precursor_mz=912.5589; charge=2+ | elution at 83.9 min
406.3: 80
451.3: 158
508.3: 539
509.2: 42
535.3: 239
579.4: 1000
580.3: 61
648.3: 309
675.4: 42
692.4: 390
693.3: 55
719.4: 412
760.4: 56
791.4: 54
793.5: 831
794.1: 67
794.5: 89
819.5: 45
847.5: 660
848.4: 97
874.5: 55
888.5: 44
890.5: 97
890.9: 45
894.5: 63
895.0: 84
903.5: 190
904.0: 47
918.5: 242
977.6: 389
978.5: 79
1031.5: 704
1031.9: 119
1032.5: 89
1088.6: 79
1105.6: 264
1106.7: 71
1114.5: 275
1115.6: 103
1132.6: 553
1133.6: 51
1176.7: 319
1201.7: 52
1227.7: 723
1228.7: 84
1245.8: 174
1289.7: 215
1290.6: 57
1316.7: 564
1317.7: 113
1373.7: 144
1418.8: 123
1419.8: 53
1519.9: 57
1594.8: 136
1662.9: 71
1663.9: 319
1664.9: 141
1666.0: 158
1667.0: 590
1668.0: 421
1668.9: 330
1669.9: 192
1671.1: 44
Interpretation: (+304.21)-TELAQALTIAGK(+304.21)
Reliability: secure, 99%
Modified residues: a TMTpro tag on the N-terminus and a TMTpro tag on K12; Share of listed intensity explained: 75%; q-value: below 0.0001; Protein match: Polyribonucleotide nucleotidyltransferase (pnp, A0A291QHG1); Protein positions: 277-288; Measured neutral mass: 1823.103 Da; Residues whose order the peaks leave open: none
Marked peaks:
451.3 y1
508.3 y2
579.4 y3
692.4 y4
793.5 y5
977.6 y7
1105.6 y8
1176.7 y9
1289.7 y10
1418.8 y11
406.3 b1
535.3 b2
648.3 b3
719.4 b4
847.5 b5
918.5 b6
1031.5 b7
1132.6 b8
1245.8 b9
1316.7 b10
1373.7 b11
675.4 y4-NH3
888.5 y6-H2O
1088.6 y8-NH3
1114.5 b8-H2O
1227.7 b9-H2O
819.5 a5
890.5 a6
903.5 parent-H2O^2
509.2 y2 M+1
580.3 y3 M+1
693.3 y4 M+1
848.4 b5 M+1
978.5 y7 M+1
1106.7 y8 M+1
1133.6 b8 M+1
1290.6 y10 M+1
1317.7 b10 M+1
1419.8 y11 M+1

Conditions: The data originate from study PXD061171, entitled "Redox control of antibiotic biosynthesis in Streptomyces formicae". This one is from Streptomyces formicae. Sample details: material: whole-cell biomass; medium: SFM agar; time: 5 days growth. The proteins had been digested by trypsin. The peptide ions were fragmented by CID; the mass spectrometer was Orbitrap Eclipse. Low-resolution MS/MS; allow 0.5 m/z on fragment masses.